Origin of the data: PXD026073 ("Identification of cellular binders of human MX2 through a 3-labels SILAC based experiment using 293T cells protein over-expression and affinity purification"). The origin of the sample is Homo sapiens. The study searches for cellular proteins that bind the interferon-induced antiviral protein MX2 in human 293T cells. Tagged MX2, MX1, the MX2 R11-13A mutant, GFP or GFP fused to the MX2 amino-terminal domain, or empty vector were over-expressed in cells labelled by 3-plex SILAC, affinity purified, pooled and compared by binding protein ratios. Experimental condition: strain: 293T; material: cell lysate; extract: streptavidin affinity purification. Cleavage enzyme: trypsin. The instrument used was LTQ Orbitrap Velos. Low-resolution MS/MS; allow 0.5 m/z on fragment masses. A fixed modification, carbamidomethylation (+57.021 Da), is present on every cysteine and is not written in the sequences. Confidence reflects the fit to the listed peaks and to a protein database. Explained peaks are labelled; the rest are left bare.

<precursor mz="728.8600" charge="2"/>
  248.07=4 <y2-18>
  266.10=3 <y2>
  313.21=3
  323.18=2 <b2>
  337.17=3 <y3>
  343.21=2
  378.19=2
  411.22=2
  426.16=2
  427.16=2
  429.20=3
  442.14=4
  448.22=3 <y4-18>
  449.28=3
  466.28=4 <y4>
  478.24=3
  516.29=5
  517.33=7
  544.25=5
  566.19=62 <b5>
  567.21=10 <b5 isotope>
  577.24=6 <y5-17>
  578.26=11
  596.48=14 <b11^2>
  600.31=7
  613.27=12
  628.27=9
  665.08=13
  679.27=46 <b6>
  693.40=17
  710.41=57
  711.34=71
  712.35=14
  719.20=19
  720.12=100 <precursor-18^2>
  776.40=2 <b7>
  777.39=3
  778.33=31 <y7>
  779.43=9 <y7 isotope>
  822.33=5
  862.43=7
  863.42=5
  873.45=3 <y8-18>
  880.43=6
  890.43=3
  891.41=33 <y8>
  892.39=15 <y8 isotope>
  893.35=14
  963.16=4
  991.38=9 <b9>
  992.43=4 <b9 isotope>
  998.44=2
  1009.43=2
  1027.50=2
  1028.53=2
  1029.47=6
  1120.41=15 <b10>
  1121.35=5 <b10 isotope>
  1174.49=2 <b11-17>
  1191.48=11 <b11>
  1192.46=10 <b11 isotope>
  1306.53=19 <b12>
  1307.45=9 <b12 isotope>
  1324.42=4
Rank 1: R(+6.02)CGADIPSQEADK(+4.03) 0.99
Calculated mass: 1455.7021 Da; Precursor error: +2.3 ppm; Backbone bonds with an ion: 8 of 12; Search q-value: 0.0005; Source protein: Interferon-induced GTP-binding protein Mx2 (MX2, P20592); Residues: 406-418; Measured neutral mass: 1455.705 Da; Order not fixed by the main ion series: R1-C2, G3-D5, S8-Q9